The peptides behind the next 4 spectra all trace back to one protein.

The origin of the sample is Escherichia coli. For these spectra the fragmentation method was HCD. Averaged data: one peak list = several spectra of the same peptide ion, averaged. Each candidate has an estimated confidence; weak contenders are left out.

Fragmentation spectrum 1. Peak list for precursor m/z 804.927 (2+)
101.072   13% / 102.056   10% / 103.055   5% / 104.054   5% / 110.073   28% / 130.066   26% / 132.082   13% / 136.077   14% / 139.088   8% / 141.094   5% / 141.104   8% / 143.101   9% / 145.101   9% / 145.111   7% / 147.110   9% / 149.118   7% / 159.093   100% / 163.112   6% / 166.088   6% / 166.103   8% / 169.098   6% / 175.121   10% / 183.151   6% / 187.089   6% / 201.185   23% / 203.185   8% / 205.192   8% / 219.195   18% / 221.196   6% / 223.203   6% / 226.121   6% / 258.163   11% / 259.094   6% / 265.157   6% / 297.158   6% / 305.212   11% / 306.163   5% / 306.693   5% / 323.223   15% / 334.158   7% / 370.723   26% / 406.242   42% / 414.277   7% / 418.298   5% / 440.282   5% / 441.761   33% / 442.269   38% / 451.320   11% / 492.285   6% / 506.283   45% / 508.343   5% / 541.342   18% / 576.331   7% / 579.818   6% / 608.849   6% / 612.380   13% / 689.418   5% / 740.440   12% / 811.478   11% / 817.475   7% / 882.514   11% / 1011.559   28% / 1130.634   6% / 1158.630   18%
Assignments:
166.088 y1
265.157 y2
442.269 b1
541.342 b2
612.380 b3
740.440 b4
811.478 b5
406.242 b5^2+
882.514 b6
441.761 b6^2+
1011.559 b7
506.283 b7^2+
1158.630 b8
579.818 b8^2+
414.277 a1
1130.634 a8
306.163 internal FW-28
334.158 internal FW
101.072 Q immonium
102.056 E immonium
110.073 H immonium
159.093 W immonium
305.212 tag ion
Possible peptides:
1) [iTRAQ8plex]-HVAQAAEFWVF (very high, 99%)

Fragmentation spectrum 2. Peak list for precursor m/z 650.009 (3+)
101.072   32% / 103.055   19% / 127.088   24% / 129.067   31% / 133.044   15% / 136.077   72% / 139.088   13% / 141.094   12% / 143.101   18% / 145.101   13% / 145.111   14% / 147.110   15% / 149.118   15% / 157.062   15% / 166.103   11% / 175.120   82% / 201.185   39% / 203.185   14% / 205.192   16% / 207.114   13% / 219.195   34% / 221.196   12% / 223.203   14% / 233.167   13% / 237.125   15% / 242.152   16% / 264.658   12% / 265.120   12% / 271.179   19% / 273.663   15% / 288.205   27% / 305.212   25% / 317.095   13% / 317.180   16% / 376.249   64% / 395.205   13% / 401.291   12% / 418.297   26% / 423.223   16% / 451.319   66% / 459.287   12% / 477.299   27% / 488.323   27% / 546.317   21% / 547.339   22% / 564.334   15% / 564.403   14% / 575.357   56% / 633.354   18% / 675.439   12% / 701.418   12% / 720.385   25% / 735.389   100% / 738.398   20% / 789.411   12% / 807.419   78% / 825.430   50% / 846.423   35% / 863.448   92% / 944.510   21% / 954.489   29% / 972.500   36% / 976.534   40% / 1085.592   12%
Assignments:
175.120 y1
288.205 y2
401.291 y3
488.323 y4
575.357 y5
735.389 y6
863.448 y7
976.534 y8
376.249 b1
477.299 b2
564.334 b3
738.398 b5
825.430 b6
972.500 b7
1085.592 b8
271.179 y2-17
846.423 y7-17
423.223 y7-18^2+
459.287 b2-18
633.354 b4-18
720.385 b5-18
807.419 b6-18
954.489 b7-18
944.510 a7
242.152 internal LQ
101.072 Q immonium
133.044 C(cam) immonium
305.212 tag ion
Possible peptides:
1) [iTRAQ8plex]-ATSSSSFLQC[Carbamidomethyl]SSIIR (very high, 99%)

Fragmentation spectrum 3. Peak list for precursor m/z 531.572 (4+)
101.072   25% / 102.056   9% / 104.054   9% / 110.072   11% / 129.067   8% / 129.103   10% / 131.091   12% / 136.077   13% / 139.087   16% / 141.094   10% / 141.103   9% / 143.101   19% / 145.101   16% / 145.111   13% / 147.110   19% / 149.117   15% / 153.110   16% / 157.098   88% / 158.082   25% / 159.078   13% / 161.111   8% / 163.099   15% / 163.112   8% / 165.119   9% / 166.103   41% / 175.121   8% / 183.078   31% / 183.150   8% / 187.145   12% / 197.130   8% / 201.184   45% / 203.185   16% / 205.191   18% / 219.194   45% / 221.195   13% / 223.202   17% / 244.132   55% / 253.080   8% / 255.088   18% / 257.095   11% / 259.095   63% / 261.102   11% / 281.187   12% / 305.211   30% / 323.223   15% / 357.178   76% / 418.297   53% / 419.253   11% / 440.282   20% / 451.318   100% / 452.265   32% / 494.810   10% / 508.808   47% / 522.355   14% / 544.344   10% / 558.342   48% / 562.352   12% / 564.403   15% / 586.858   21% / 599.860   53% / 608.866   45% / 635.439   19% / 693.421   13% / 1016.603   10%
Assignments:
451.318 y1
693.421 y4
323.223 b3^2+
452.265 b5^2+
1016.603 b6
508.808 b6^2+
558.342 b7^2+
608.866 b8^2+
562.352 y2-17
599.860 b8-18^2+
101.072 Q immonium
102.056 E immonium
305.211 tag ion
Possible peptides:
1) [iTRAQ8plex]-ALREELVTLTGGQK[iTRAQ8plex] (very high, 99%)

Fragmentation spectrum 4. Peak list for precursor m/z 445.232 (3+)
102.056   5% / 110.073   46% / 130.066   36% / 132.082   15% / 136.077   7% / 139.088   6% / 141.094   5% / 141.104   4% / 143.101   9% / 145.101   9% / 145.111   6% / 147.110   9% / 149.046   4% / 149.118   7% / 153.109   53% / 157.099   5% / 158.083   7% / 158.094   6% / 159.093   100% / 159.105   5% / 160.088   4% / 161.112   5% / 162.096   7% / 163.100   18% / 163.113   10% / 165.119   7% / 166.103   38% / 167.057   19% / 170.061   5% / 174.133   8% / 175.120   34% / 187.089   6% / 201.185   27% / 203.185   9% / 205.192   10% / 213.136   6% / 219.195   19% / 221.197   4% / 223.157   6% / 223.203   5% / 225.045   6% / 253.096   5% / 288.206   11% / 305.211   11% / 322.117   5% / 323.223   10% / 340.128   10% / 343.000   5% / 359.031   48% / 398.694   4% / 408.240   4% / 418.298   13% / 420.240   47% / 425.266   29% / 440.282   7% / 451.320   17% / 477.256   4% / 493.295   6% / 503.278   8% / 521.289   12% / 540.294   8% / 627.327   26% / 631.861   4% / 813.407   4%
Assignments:
175.120 y1
288.206 y2
425.266 y3
213.136 y3^2+
540.294 y4
627.327 y5
813.407 y6
420.240 b1
521.289 b2
158.094 y1-17
408.240 y3-17
398.694 y6-17^2+
503.278 b2-18
493.295 a2
322.117 internal SDH-18
340.128 internal SDH
110.073 H immonium
159.093 W immonium
305.211 tag ion
Possible peptides:
1) [iTRAQ8plex]-DTWSDHIR (very high, 99%)

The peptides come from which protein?
Oxygen-insensitive NADPH nitroreductase (nfsA, P17117).

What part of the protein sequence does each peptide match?
ATSSSSFLQCSSIIR (36-50), ALREELVTLTGGQK (55-68), HVAQAAEFWVF (69-79), DTWSDHIR (210-217).

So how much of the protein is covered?
covered=48; length=240 residues; coverage=20%